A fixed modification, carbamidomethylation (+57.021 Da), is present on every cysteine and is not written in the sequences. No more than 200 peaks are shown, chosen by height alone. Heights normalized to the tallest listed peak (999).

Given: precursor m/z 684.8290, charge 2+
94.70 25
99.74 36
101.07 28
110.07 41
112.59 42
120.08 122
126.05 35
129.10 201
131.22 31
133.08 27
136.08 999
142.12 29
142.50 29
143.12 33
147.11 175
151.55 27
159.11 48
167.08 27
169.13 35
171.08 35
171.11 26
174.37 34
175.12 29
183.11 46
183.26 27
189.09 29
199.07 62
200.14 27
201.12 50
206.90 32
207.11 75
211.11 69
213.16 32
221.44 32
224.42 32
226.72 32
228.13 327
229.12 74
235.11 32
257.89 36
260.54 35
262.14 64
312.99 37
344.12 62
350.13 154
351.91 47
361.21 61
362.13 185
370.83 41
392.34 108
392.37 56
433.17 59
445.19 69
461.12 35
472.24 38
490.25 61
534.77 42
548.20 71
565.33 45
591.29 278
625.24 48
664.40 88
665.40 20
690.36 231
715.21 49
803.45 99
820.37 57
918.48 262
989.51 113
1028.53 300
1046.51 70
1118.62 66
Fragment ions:
| m/z | ion |
|---|---|
| 147.11 | y1+ |
| 262.14 | y2+ |
| 361.21 | y3+ |
| 490.25 | y4+ |
| 591.29 | y5+ |
| 690.36 | y6+ |
| 803.45 | y7+ |
| 918.48 | y8+ |
| 989.51 | y9+ |
| 129.10 | y1-H2O+ |
| 472.24 | y4-H2O+ |
| 199.07 | b2-H2O+ |
| 362.13 | b3-H2O+ |
| 433.17 | b4-H2O+ |
| 548.20 | b5-H2O+ |
| 189.09 | a2+ |
| 183.11 | internal VT-H2O |
| 201.12 | internal VT |
| 207.11 | internal YA-CO |
| 213.16 | internal LV |
| 229.12 | internal DL |
| 235.11 | internal YA |
| 350.13 | internal YAD |
| 445.19 | internal TEVD |
| 136.08 | immonium Y |
Interpretation: ESYADLVTEVDK
Probability correct: 99%
PTMs: none
Calculated mass: 1367.6456 Da
Precursor mass error: -1.6 ppm
Explained intensity: 58%
Backbone bonds with an ion: 9 of 11
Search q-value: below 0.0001
Neutral mass: 1367.643 Da

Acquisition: The sample under study is from Schistosoma mansoni. The proteins had been digested by trypsin. The mass spectrometer was Q Exactive HF.